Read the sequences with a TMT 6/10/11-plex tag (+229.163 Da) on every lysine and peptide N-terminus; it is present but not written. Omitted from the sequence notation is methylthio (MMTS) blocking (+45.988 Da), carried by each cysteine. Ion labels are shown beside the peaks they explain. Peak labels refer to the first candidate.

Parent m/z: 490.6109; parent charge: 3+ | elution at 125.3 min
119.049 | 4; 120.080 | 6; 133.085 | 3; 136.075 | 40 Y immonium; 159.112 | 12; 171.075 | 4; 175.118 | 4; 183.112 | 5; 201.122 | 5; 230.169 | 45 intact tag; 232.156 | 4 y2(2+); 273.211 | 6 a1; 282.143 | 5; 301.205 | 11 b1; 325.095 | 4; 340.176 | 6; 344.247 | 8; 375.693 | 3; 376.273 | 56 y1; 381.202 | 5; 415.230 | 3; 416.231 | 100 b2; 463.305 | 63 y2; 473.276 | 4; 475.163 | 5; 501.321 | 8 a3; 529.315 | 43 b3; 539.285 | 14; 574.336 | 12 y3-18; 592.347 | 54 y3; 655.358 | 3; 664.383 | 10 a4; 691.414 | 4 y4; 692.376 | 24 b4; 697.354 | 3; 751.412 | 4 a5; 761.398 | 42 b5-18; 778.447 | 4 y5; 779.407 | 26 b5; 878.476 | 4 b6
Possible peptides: {"ADLYSVESK": "99%"}
Modifications: only the fixed ones
Molecular formula: C60[13C]8H110N12[15N]2O21
Monoisotopic mass: 1468.8179 Da
Precursor error: -4.8 ppm
Explained intensity: 84%
Cleavages seen: 8 of 8
Protein match: Omega-amidase NIT2 (Nit2, Q497B0)
Location: 266-274
Observed mass: 1468.811 Da
Stretches of unproven order: none

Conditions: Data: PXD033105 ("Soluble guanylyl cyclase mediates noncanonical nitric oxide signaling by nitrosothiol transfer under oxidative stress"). The study's record names Mus musculus and Rattus norvegicus. Cleaved with trypsin. Which instrument? Q Exactive HF.